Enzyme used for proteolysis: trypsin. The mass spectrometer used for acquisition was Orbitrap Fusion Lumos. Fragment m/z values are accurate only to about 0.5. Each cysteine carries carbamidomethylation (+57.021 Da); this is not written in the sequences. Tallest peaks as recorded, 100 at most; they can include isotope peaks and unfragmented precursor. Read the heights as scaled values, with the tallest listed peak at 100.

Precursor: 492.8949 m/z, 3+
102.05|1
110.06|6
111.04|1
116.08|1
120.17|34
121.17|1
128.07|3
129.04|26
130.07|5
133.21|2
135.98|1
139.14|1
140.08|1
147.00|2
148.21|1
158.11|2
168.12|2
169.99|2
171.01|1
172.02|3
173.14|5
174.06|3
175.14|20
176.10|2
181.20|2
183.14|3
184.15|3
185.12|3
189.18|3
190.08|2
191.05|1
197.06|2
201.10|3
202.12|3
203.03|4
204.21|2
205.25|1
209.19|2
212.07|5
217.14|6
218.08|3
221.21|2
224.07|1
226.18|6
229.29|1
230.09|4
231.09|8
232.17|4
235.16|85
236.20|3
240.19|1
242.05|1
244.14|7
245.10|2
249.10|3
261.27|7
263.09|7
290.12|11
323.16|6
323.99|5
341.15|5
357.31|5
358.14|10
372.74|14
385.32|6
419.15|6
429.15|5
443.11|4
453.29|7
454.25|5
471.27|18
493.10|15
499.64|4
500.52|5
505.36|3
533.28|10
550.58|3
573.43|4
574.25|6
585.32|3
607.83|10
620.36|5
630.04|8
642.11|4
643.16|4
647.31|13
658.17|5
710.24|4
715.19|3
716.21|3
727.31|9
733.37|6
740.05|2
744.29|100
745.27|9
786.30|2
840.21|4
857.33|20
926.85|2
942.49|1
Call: DFNDKLPNNEDR
Posterior probability: 99%
Competing matches: none in contention
Modified residues: none
Calculated monoisotopic mass: 1475.6641 Da
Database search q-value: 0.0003
Residues the ladder does not order: D1-F2, N3-K5
Annotated peaks:
- imm. F, 120.17
- y1-NH3, 158.11
- y1, 175.14
- a2, 235.16
- b2, 263.09
- y2, 290.12
- b6-H2O 2+, 358.14
- y6 2+, 372.74
- y3, 419.15
- y7 2+, 429.15
- y4, 533.28
- y10 2+, 607.83
- b5, 620.36
- y5, 647.31
- y6-NH3, 727.31
- b6, 733.37
- y6, 744.29
- y6 iso1, 745.27
- y7, 857.33